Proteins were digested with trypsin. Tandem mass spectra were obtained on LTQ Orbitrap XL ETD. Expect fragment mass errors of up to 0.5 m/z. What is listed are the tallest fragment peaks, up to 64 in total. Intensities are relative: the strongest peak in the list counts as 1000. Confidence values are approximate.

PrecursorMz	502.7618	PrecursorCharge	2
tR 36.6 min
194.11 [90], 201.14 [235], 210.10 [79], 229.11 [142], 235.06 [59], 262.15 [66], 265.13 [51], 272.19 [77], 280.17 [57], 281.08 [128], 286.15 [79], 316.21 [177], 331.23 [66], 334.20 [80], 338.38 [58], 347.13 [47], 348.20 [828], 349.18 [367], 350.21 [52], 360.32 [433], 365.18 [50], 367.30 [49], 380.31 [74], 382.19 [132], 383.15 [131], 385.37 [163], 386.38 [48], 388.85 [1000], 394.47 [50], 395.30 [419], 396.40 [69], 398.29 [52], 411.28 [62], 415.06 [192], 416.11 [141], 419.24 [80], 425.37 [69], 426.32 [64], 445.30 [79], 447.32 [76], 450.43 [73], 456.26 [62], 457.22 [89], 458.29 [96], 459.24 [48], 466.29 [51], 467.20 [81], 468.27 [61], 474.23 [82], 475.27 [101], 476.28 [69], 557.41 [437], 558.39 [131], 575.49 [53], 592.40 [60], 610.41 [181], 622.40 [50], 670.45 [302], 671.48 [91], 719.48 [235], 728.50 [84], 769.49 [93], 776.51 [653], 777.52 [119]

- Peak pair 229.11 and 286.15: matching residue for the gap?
  The residue matching the gap of 57.04 is glycine (G), residue mass 57.02.

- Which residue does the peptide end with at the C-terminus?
  Arginine, symbol R.

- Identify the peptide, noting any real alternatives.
  DLGPQVGYR, 99%

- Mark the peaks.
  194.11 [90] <unknown>, 201.14 [235] <a2>, 210.10 [79] <unknown>, 229.11 [142] <b2>, 235.06 [59] <unknown>, 262.15 [66] <unknown>, 265.13 [51] <unknown>, 272.19 [77] <unknown>, 280.17 [57] <unknown>, 281.08 [128] <unknown>, 286.15 [79] <b3>, 316.21 [177] <unknown>, 331.23 [66] <unknown>, 334.20 [80] <unknown>, 338.38 [58] <y2>, 347.13 [47] <unknown>, 348.20 [828] <unknown>, 349.18 [367] <unknown>, 350.21 [52] <unknown>, 360.32 [433] <y6(2+)>, 365.18 [50] <b4-H2O>, 367.30 [49] <unknown>, 380.31 [74] <unknown>, 382.19 [132] <unknown>, 383.15 [131] <unknown>, 385.37 [163] <unknown>, 386.38 [48] <unknown>, 388.85 [1000] <y7(2+)>, 394.47 [50] <unknown>, 395.30 [419] <y3>, 396.40 [69] <y3 isotope>, 398.29 [52] <unknown>, 411.28 [62] <unknown>, 415.06 [192] <unknown>, 416.11 [141] <unknown>, 419.24 [80] <unknown>, 425.37 [69] <unknown>, 426.32 [64] <unknown>, 445.30 [79] <y8(2+)>, 447.32 [76] <unknown>, 450.43 [73] <unknown>, 456.26 [62] <unknown>, 457.22 [89] <unknown>, 458.29 [96] <unknown>, 459.24 [48] <unknown>, 466.29 [51] <unknown>, 467.20 [81] <unknown>, 468.27 [61] <unknown>, 474.23 [82] <unknown>, 475.27 [101] <unknown>, 476.28 [69] <unknown>, 557.41 [437] <unknown>, 558.39 [131] <unknown>, 575.49 [53] <unknown>, 592.40 [60] <b6-H2O>, 610.41 [181] <b6>, 622.40 [50] <y5>, 670.45 [302] <unknown>, 671.48 [91] <unknown>, 719.48 [235] <y6>, 728.50 [84] <unknown>, 769.49 [93] <unknown>, 776.51 [653] <y7>, 777.52 [119] <y7 isotope>